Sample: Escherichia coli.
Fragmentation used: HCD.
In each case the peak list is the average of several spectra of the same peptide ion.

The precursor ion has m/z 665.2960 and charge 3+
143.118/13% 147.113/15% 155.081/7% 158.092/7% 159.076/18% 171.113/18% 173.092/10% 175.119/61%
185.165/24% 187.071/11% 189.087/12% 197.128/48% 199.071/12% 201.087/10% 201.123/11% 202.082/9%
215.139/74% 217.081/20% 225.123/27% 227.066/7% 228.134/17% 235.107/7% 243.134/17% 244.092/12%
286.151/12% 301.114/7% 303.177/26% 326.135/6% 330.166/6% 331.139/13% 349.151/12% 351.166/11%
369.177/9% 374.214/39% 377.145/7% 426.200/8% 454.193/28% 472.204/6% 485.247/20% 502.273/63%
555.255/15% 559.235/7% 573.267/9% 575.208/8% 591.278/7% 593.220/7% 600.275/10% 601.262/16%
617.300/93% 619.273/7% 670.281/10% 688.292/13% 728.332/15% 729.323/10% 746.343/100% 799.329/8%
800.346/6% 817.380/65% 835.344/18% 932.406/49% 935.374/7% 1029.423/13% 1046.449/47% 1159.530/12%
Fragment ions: 143.12 [int(IG-CO)]; 158.09 [y1-NH3]; 159.08 [int(DA-CO)]; 171.11 [int(IG)]; 173.09 [int(AE-CO)]; 175.12 [y1]; 187.07 [int(DA)]; 189.09 [int(SE-CO)]; 199.07 [int(SE-H2O)]; 201.09 [int(AE)]; 215.14 [a2]; 217.08 [int(SE)]; 225.12 [b2-H2O]; 228.13 [int(LN)]; 235.11 [int(FS)]; 243.13 [b2]; 244.09 [int(DQ)]; 286.15 [y2-NH3]; 301.11 [int(NDA)]; 303.18 [y2]; 330.17 [int(SEL)]; 374.21 [y3]; 377.15 [int(GN(deam)GF)]; 454.19 [b5-H2O]; 472.20 [b5]; 485.25 [y4-NH3]; 502.27 [y4]; 591.28 [a6]; 600.28 [y5-NH3]; 601.26 [b6-H2O]; 617.30 [y5]; 619.27 [b6]; 728.33 [y6-H2O]; 729.32 [y6-NH3]; 746.34 [y6]; 800.35 [y7-NH3]; 817.38 [y7]; 835.34 [b8]; 932.41 [y8]; 1029.42 [y9-NH3]; 1046.45 [y9]; 1159.53 [y10]
First choice: EIGN(deam)GFSELNDAEDQAQR
P(correct): 99%
Formula: C81H124N24O35
Share of listed intensity explained: 80%